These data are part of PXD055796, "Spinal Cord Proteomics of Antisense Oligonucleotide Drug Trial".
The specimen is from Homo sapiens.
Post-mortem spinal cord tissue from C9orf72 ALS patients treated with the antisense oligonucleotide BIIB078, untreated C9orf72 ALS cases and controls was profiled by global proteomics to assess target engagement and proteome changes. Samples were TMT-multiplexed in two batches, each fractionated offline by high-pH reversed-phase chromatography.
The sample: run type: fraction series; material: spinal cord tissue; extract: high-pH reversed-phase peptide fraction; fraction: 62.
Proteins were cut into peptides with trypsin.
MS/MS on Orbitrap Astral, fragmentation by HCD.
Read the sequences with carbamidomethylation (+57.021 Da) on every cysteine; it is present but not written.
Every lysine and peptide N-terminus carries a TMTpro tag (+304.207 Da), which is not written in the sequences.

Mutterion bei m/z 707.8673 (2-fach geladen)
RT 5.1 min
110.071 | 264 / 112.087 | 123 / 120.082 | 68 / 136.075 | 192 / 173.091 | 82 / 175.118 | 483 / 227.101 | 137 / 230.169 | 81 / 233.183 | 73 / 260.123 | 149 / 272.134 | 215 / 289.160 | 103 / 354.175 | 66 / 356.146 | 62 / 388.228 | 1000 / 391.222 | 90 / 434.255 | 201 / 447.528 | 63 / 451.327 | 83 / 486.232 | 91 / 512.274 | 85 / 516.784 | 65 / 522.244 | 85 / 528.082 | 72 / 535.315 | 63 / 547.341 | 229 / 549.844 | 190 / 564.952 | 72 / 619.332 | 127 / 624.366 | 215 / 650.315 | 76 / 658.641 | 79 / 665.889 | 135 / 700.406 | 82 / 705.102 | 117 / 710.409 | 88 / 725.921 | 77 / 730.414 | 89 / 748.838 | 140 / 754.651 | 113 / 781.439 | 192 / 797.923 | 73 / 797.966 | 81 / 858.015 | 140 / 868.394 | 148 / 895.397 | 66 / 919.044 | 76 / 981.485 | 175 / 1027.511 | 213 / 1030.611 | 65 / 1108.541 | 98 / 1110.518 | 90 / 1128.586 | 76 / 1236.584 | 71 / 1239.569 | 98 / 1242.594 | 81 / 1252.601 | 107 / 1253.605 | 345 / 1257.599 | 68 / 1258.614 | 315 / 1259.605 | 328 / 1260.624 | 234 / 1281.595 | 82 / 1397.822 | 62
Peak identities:
112.09: immonium R-NH3
136.08: immonium Y
175.12: y1
272.13: y2-NH3
289.16: y2
388.23: y3
434.26: b1
486.23: y4-NH3
547.34: b2
710.41: b3
781.44: b4
868.39: y7
981.49: y8
1027.51: b6
Top hit: ELYAMDVNR 0.99
Chemical formula: C55[13C]7H100N14[15N]2O19S
Monoisotopic mass: 1413.7247 Da
Matched intensity: 38%
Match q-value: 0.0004
Source protein: Cordon-bleu protein-like 1 (COBLL1, Q53SF7)
Residues: 212-220
Protein's organism: Homo sapiens